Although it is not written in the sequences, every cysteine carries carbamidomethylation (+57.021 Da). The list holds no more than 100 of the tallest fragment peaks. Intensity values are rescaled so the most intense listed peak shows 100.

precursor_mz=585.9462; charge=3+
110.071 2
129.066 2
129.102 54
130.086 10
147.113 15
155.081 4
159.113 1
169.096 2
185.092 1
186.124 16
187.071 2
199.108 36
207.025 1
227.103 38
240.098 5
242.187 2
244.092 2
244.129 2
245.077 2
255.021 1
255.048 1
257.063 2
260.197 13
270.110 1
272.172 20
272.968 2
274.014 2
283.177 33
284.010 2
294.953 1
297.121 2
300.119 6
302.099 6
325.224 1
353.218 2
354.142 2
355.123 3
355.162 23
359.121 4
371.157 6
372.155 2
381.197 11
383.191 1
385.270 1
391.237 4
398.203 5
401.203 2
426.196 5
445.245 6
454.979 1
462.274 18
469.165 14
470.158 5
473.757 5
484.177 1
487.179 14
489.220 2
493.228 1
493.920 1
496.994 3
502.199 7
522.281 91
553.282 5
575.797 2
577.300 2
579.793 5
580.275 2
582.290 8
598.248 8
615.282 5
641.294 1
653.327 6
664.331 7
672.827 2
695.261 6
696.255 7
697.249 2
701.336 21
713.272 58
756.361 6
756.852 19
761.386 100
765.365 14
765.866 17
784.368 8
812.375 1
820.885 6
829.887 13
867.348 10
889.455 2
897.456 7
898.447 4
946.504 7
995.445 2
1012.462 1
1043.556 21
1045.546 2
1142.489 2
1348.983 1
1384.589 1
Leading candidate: PEQGGEDPGKPSDAMLK (99%)
Modified residues: none
Calculated monoisotopic mass: 1754.8145 Da
Explained intensity: 82%
Bond coverage: 15 of 16
Protein match: Phosphatase and actin regulator 4 (PHACTR4, Q8IZ21)
Residues: 88-104
Organism: Homo sapiens
Precursor neutral mass: 1754.817 Da
Residues whose order the peaks leave open: G5-E6
Interpreted peaks:
m/z 147.113: y1
m/z 260.197: y2
m/z 391.237: y3
m/z 462.274: y4
m/z 577.300: y5
m/z 664.331: y6
m/z 761.386: y7
m/z 381.197: y7++
m/z 445.245: y8++
m/z 946.504: y9
m/z 473.757: y9++
m/z 1043.556: y10
m/z 522.281: y10++
m/z 579.793: y11++
m/z 672.827: y13++
m/z 701.336: y14++
m/z 765.365: y15++
m/z 829.887: y16++
m/z 227.103: b2
m/z 355.162: b3
m/z 598.248: b6
m/z 713.272: b7
m/z 867.348: b9
m/z 995.445: b10
m/z 129.102: y1-H2O
m/z 130.086: y1-NH3
m/z 242.187: y2-H2O
m/z 756.361: y15-H2O++
m/z 756.852: y15-NH3++
m/z 820.885: y16-H2O++
m/z 695.261: b7-H2O
m/z 489.220: b10-H2O++
m/z 199.108: a2
m/z 580.275: parent-NH3+++
m/z 155.081: int PG
m/z 185.092: int PS
m/z 186.124: int GK
m/z 187.071: int GE
m/z 244.092: int GGE
m/z 245.077: int ED
m/z 270.110: int DPG
m/z 283.177: int PGK
m/z 300.119: int PSD
m/z 302.099: int GED
m/z 359.121: int GGED
m/z 371.157: int PSDA
m/z 398.203: int DPGK
m/z 502.199: int PSDAM
m/z 582.290: int PGKPSD
m/z 615.282: int PSDAML
m/z 765.866: y15++ M+1

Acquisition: Sample source (organism): Homo sapiens. The data were collected using HCD fragmentation.